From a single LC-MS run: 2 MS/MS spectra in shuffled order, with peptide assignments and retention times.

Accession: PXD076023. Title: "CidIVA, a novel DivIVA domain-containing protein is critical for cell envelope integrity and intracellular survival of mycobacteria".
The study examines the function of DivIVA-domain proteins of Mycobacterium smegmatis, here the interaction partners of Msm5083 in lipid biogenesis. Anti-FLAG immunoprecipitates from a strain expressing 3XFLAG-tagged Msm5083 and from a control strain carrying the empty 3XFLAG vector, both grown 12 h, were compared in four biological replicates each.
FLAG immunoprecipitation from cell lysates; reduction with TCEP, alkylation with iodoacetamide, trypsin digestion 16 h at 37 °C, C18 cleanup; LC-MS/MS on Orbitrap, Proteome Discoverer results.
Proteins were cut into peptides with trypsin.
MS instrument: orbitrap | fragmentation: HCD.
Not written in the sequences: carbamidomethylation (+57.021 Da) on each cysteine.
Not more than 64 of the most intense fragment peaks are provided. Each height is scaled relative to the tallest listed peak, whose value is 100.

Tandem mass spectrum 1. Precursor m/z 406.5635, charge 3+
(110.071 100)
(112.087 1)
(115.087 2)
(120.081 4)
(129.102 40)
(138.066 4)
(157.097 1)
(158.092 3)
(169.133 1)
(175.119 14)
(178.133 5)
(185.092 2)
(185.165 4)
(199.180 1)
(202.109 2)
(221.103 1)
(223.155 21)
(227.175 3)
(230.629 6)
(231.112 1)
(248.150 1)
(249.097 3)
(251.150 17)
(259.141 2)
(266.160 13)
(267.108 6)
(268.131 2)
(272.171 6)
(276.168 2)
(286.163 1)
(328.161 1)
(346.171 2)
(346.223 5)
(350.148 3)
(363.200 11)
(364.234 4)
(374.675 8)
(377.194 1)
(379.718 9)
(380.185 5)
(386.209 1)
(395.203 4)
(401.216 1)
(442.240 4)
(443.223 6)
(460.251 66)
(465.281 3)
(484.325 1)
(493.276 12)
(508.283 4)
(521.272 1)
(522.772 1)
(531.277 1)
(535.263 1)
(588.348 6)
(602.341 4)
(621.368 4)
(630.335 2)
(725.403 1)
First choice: HLLEHKPSTR [99%]
Peak assignments:
(110.071 100) = immonium H
(112.087 1) = immonium R-NH3
(115.087 2) = none
(120.081 4) = none
(129.102 40) = none
(138.066 4) = none
(157.097 1) = internal-PS-CO
(158.092 3) = y_1-NH3
(169.133 1) = none
(175.119 14) = y_1
(178.133 5) = none
(185.092 2) = internal-PS
(185.165 4) = none
(199.180 1) = internal-LL-CO
(202.109 2) = none
(221.103 1) = none
(223.155 21) = a_2
(227.175 3) = internal-LL
(230.629 6) = y_4++
(231.112 1) = none
(248.150 1) = none
(249.097 3) = internal-EH-H2O
(251.150 17) = b_2
(259.141 2) = y_2-NH3
(266.160 13) = internal-HK
(267.108 6) = internal-EH
(268.131 2) = none
(272.171 6) = none
(276.168 2) = y_2
(286.163 1) = y_5-NH3++
(328.161 1) = none
(346.171 2) = y_3-NH3
(346.223 5) = b_3-H2O
(350.148 3) = none
(363.200 11) = y_3
(364.234 4) = b_3
(374.675 8) = none
(377.194 1) = internal-EHK-H2O
(379.718 9) = b_6++
(380.185 5) = none
(386.209 1) = none
(395.203 4) = internal-EHK
(401.216 1) = none
(442.240 4) = y_4-H2O
(443.223 6) = y_4-NH3
(460.251 66) = y_4
(465.281 3) = a_4
(484.325 1) = none
(493.276 12) = b_4
(508.283 4) = none
(521.272 1) = none
(522.772 1) = none
(531.277 1) = none
(535.263 1) = none
(588.348 6) = y_5
(602.341 4) = a_5
(621.368 4) = none
(630.335 2) = b_5
(725.403 1) = y_6
Eluted at 13.5 min

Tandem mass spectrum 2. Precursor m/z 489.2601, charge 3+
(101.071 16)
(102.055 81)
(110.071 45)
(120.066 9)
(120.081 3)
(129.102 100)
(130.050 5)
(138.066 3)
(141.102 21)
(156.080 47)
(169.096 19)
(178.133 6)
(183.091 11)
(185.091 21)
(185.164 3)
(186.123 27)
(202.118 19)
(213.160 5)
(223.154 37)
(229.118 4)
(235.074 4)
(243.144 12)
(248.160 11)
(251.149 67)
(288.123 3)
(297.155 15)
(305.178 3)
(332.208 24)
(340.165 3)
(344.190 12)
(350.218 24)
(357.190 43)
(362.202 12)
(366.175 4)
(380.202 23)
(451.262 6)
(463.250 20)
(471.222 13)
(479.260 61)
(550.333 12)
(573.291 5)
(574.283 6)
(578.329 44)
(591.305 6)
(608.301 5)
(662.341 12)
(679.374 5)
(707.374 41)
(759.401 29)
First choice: HLVEVEPAQTGGKT [99%]
Peak assignments:
(101.071 16) = immonium Q
(102.055 81) = y_1-H2O
(110.071 45) = immonium H
(120.066 9) = y_1
(120.081 3) = none
(129.102 100) = none
(130.050 5) = none
(138.066 3) = none
(141.102 21) = internal-PA-CO
(156.080 47) = none
(169.096 19) = internal-PA
(178.133 6) = none
(183.091 11) = none
(185.091 21) = none
(185.164 3) = internal-LV-CO
(186.123 27) = internal-GK
(202.118 19) = none
(213.160 5) = internal-LV
(223.154 37) = a_2
(229.118 4) = internal-VE
(235.074 4) = none
(243.144 12) = internal-GGK
(248.160 11) = y_2
(251.149 67) = b_2
(288.123 3) = none
(297.155 15) = internal-PAQ
(305.178 3) = y_3
(332.208 24) = b_3-H2O
(340.165 3) = none
(344.190 12) = y_4-H2O
(350.218 24) = b_3
(357.190 43) = none
(362.202 12) = y_4
(366.175 4) = none
(380.202 23) = y_8++
(451.262 6) = a_4
(463.250 20) = y_5
(471.222 13) = none
(479.260 61) = b_4
(550.333 12) = a_5
(573.291 5) = y_6-H2O
(574.283 6) = y_6-NH3
(578.329 44) = b_5
(591.305 6) = y_6
(608.301 5) = none
(662.341 12) = y_7
(679.374 5) = a_6
(707.374 41) = b_6
(759.401 29) = y_8
Eluted at 24.3 min